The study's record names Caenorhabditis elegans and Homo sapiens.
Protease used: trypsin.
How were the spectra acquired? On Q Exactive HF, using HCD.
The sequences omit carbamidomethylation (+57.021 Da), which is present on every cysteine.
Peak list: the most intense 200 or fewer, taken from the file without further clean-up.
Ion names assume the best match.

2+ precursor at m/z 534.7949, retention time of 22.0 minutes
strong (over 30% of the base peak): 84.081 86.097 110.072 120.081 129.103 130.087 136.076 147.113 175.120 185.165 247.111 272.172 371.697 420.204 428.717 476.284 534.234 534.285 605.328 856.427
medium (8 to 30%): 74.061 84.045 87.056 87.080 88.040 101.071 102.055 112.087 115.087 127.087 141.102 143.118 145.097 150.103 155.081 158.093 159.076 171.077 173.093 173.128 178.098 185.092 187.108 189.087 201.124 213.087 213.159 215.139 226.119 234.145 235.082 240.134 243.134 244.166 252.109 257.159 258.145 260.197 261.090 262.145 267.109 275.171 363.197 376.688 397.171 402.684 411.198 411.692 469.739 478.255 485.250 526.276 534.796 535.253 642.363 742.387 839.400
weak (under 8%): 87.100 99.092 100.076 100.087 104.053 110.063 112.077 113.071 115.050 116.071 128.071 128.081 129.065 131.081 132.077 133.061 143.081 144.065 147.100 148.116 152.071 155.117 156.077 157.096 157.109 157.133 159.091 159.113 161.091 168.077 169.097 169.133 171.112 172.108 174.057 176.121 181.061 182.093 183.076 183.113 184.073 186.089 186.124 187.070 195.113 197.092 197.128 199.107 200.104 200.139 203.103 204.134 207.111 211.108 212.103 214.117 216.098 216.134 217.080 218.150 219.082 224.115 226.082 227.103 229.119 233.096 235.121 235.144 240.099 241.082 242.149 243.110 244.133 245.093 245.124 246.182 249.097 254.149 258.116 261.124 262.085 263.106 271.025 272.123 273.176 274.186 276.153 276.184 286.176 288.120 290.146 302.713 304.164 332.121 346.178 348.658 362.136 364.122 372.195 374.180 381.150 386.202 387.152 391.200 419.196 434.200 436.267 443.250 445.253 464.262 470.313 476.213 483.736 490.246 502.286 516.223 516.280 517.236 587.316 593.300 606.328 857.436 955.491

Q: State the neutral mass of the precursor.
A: 1067.575 Da [(m/z − 1.00728) × 2].

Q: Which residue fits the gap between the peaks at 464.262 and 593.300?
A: A difference of 129.038 is observed; it matches glutamate (E), residue mass 129.043.

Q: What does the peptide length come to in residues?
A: It has 9 residues.

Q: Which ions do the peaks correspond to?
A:
175.12 y1 +R
363.20 y3 +TS
476.28 y4 +I
605.33 y5 +E
742.39 y6 +H
371.70 y6++
856.43 y7 +N
428.72 y7++
955.49 y8 +V
478.26 y8++
213.16 b2 +LV
464.26 b4 +NH
593.30 b5 +E
157.11 y1-H2O
158.09 y1-NH3
245.12 y2-NH3
346.18 y3-NH3
587.32 y5-H2O
839.40 y7-NH3
420.20 y7-NH3++
469.74 y8-NH3++
185.17 a2
436.27 a4
526.28 precursor-NH3++
534.80 precursor++
381.15 NHE internal
74.06 immonium T
84.05 immonium E-H2O
86.10 immonium L/I
87.06 immonium N
102.06 immonium E
110.07 immonium H
112.09 immonium R-NH3
87.10 immonium L/I M+1
176.12 y1 M+1
372.20 y6++ M+1
606.33 y5 M+1
857.44 y7 M+1

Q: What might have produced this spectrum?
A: LVNHEITSR - near certain, 99%

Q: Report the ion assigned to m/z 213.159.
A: The signal at m/z 213.159 corresponds to b2, namely the first 2 residues (LV), charge 1+.

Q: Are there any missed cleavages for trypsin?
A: None present.